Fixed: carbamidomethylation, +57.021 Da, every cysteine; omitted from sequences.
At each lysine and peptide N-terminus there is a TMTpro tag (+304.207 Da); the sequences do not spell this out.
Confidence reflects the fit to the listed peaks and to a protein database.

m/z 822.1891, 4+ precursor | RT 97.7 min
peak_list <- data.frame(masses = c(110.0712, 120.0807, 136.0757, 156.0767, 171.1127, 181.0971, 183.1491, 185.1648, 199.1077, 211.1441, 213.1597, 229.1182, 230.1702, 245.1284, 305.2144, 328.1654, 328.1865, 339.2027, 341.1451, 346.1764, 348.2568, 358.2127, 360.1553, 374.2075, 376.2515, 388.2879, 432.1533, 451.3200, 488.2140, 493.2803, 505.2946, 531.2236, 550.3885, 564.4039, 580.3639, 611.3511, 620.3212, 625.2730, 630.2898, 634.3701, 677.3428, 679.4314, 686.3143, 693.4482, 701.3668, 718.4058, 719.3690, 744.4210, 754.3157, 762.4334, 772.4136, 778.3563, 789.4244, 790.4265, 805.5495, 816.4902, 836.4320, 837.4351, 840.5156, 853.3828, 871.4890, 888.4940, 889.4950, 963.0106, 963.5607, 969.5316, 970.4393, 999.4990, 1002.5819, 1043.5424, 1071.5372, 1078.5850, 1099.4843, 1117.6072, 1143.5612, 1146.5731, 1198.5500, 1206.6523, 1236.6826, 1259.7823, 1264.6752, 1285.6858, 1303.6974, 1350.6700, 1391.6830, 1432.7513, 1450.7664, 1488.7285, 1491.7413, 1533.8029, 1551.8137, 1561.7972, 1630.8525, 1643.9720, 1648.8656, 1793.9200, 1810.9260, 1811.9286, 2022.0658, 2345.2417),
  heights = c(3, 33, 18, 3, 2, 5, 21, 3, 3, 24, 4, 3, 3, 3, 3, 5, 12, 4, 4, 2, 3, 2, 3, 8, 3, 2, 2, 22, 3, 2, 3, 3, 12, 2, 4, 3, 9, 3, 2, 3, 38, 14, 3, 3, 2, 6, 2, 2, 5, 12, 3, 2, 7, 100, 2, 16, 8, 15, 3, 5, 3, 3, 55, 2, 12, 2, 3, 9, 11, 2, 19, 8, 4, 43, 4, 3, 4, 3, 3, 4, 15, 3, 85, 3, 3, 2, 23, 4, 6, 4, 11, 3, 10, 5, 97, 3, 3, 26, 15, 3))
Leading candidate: AEDGIVLDFPLYPTFPQDFHEVK
Conf.: 99%
Modifications: only the fixed ones
Error: +0.6 ppm
Fragment matches:
mz,ion
110.0712,immonium H
120.0807,immonium F
136.0757,immonium Y
171.1127,int. GI
181.0971,int. PT-H2O
183.1491,int. PL-CO
185.1648,int. IV-CO
199.1077,int. PT
211.1441,int. PL
213.1597,int. IV
229.1182,int. LD
245.1284,int. FP
305.2144,whole tag
328.1654,int. PTF-H2O
328.1865,int. VLD
341.1451,int. PQD
346.1764,int. PTF
348.2568,a1
358.2127,int. FPL
360.1553,int. DFP
374.2075,int. PLY
376.2515,b1
451.3200,y1
488.2140,int. FPQD
505.2946,b2
550.3885,y2
620.3212,b3
625.2730,int. PQDFH
677.3428,b4
679.4314,y3
686.3143,int. PTFPQD
754.3157,int. PQDFHE
762.4334,a5
772.4136,b5-H2O
790.4265,b5
816.4902,y4
871.4890,b6-H2O
889.4950,b6
963.0106,y13²⁺
963.5607,y5
1002.5819,b7
1078.5850,y6
1117.6072,b8
1206.6523,y7
1236.6826,a9
1264.6752,b9
1285.6858,y8-H2O
1303.6974,y8
1432.7513,y9-H2O
1450.7664,y9
1533.8029,y10-H2O
1551.8137,y10
1630.8525,y11-H2O
1648.8656,y11
1793.9200,y12-H2O
1811.9286,y12
2022.0658,y14

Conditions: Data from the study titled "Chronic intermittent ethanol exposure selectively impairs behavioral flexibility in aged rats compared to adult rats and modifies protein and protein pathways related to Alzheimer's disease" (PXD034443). The biological source of the sample is Rattus norvegicus. Proteolytic enzyme: trypsin. The mass spectrometer used for acquisition was Q Exactive HF.